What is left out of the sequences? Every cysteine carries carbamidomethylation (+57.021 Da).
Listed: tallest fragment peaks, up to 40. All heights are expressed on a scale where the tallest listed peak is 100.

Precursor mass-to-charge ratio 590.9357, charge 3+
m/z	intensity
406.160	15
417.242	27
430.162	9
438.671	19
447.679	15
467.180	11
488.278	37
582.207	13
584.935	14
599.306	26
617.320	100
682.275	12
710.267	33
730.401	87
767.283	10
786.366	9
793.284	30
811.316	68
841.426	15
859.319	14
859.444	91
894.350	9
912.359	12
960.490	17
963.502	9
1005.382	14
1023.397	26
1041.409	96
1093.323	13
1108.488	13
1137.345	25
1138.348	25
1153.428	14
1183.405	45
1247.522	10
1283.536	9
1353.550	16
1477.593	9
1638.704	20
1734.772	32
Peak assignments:
mz,ion
406.160,b7²⁺
417.242,y4
447.679,b8-H2O²⁺
467.180,b4
488.278,y5
582.207,b5
584.935,parent-H2O³⁺
599.306,y6-H2O
617.320,y6
682.275,a6
710.267,b6
730.401,y7
811.316,b7
841.426,y8-H2O
859.444,y8
894.350,b8-H2O
912.359,b8
960.490,y9
1023.397,b9-H2O
1041.409,b9
1283.536,b11
First choice: AEHEDQTTELEAAAQK - 99%
PTMs: none
Formula: C72H115N21O31
Theoretical neutral mass: 1769.8068 Da
Error: -12.1 ppm
Backbone bonds with an ion: 9 of 15
Source protein: Cell polarity protein (PDIGIT_LOCUS10827, A0A9W4XN58)
Precursor neutral mass: 1769.785 Da
Order not fixed by the main ion series: A1-E4, A13-K16

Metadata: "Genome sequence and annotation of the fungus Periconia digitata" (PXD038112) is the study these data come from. The sample was sourced from Periconia digitata. Recorded for this sample: strain: Y3 (CNCM I-4278); material: mycelium. Proteins were digested with trypsin. MS used: timsTOF Pro.